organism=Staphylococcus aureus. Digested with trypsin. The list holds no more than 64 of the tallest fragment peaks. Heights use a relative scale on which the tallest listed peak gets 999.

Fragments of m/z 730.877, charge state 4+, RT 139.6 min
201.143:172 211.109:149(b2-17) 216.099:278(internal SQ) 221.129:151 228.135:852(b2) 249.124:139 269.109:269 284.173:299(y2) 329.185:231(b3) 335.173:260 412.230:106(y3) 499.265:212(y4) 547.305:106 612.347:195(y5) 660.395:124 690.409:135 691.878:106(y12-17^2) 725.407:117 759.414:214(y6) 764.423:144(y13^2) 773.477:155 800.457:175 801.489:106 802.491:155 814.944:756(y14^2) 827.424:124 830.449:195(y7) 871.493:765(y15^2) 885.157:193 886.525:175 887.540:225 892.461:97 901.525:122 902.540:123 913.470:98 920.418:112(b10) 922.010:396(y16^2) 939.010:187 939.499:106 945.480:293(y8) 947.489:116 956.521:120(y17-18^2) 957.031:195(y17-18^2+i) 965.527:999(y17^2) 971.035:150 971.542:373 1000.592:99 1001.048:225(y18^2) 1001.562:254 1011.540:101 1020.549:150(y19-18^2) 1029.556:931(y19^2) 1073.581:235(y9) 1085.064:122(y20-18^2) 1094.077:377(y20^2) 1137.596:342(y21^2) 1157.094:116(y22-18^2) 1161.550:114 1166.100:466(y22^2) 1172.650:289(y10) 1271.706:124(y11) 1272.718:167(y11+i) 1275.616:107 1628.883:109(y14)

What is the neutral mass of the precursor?
Subtract 1.00728 from the m/z and multiply the result by 4: 2919.479 Da.

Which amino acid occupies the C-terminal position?
Lysine (K)

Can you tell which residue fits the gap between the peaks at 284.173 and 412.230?
The spacing comes out at 128.057. That corresponds to glutamine (Q), residue mass 128.059.

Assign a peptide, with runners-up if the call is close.
NLTGGFGSEGASTLTQQVVKDAFLSQHK (99%)